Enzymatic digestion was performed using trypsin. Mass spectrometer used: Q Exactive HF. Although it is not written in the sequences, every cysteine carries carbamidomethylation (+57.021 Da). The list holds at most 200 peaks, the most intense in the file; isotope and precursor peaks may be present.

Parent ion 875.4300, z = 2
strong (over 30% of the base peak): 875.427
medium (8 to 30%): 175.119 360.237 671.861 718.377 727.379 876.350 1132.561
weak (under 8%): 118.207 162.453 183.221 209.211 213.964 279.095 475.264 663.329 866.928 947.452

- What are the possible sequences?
  #1 YDEPLGKNDGSVN(+0.98)GKR [98%]

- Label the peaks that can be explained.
  175.119	y1
279.095	b2
360.237	y3
475.264	y4
671.861	y13^2
718.377	y7
727.379	y14-H2O^2
875.427	precursor^2
947.452	y9
1132.561	y11

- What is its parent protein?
  Tubulin-folding cofactor B (TBCB, Q99426), residues 197 to 212.

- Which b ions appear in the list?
  b2.

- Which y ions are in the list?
  y1, y3, y4, y7, y9, y11 and y13.